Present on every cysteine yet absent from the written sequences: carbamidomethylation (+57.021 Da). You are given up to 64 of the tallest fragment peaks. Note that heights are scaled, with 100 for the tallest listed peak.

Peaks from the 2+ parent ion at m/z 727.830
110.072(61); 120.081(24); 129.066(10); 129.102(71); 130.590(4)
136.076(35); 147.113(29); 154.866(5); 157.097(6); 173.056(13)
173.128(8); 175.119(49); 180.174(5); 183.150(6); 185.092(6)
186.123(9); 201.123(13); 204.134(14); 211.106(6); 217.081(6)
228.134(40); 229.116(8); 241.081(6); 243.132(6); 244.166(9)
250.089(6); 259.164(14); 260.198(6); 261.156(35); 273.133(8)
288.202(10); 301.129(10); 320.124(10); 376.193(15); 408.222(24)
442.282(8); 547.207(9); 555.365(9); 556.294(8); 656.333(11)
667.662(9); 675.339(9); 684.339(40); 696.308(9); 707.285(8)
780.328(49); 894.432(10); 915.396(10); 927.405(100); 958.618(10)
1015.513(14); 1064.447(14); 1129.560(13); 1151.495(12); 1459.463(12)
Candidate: INYHFGMTDNSR
Estimated confidence: 0.99
Also possible: none
Elemental formula: C62H91N19O20S | Monoisotopic mass: 1453.6408 Da | Bonds covered: 6 of 11 | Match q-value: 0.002 | From protein: Vitellogenin (Vg, Q868N5) | Location: 226-237 | Protein's organism: Apis mellifera
What each peak is: imm H 110.07, imm F 120.08, imm Y 136.08, y1 175.12, b2-NH3 211.11, internal TD 217.08, b2 228.13, internal YH-CO 273.13, internal YH 301.13, y3 376.19, y7 780.33, y8 927.41, y9 1064.45

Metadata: The sample comes from Apis mellifera. Digestion protease: trypsin. Analysis was carried out on Q Exactive.